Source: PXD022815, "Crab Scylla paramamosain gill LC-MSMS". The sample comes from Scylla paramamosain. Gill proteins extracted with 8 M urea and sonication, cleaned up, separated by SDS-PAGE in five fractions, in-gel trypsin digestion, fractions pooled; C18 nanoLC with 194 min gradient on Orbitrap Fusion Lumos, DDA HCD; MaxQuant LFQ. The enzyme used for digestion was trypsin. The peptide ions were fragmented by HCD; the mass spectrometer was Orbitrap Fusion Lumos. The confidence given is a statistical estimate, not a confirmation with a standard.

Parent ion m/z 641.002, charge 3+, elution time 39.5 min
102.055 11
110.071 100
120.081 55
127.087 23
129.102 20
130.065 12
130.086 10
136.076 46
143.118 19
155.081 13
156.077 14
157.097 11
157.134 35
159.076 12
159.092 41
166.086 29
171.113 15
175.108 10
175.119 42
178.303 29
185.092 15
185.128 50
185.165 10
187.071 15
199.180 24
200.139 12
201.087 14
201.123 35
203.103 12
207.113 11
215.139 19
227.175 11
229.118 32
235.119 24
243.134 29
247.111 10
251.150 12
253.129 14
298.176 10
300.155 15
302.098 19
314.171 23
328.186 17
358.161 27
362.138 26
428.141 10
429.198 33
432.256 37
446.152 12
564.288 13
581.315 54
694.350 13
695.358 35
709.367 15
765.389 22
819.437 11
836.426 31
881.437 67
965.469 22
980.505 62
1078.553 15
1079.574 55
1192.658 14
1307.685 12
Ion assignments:
* 175.119 = y1
* 581.315 = y5
* 695.358 = y6
* 881.437 = y7
* 980.505 = y8
* 1079.574 = y9
* 1192.658 = y10
* 1307.685 = y11
* 185.128 = b2
* 564.288 = y5-NH3
* 157.134 = a2
* 300.155 = internal ADI
* 302.098 = internal DAD
* 328.186 = internal DIV
* 110.071 = immonium H
* 159.092 = immonium W
ID: IAVGSDADIVVWNPHATR
Match confidence: 99%
Mods: none | Elemental formula: C85H133N25O26 | Calculated monoisotopic mass: 1919.9854 Da | Explained intensity: 40% | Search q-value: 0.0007 | Source protein: dihydropyrimidinase (O3P69_013398, A0AAW0U365) | Species: Scylla paramamosain